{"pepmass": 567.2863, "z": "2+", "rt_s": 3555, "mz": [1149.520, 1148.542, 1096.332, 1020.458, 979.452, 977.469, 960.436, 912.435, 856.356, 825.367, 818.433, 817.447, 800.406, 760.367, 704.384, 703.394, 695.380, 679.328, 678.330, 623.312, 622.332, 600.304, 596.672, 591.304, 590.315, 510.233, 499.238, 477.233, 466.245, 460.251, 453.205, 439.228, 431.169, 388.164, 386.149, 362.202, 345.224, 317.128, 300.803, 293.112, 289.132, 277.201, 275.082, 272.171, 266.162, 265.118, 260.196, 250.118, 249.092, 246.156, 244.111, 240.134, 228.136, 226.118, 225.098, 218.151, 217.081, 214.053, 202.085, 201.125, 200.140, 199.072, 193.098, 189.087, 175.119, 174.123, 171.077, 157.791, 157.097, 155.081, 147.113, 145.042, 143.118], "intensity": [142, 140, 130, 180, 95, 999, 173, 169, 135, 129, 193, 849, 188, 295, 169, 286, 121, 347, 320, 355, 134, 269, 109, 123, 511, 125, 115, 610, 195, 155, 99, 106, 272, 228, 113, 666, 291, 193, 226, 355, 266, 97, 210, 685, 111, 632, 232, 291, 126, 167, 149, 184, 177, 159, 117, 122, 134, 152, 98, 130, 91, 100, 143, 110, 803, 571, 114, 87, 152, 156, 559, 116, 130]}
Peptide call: (cam)-VC(cam)NLIDSGAK
ID confidence: 90%
PTMs: carbamidomethylation on the N-terminus and carbamidomethylation on C2; Precursor mass error: +3.0 ppm; Explained intensity: 36%; Protein match: Methylmalonate-semialdehyde/malonate-semialdehyde dehydrogenase [acylating], mitochondrial (Aldh6a1, Q02253); Residues: 367-376; Organism: Rattus norvegicus; Measured neutral mass: 1132.558 Da
Fragment matches:
mz,ion
977.469,y(9)
817.447,y(8)
362.202,y(4)
477.233,y(5)
147.113,y(1)
590.315,y(6)
703.394,y(7)
431.169,b(3)
289.132,a(2)
388.164,internal C(cam)NL
317.128,b(2)
800.406,y(8)-NH3
960.436,y(9)-NH3
157.097,b(1)
201.125,y(2)-NH3
218.151,y(2)
200.140,y(2)-H2O

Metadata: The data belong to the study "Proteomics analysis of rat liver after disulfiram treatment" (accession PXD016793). Organism of origin: Rattus norvegicus. Protease used: trypsin. Mass spectrometer: Q Exactive. Fragmentation method: HCD.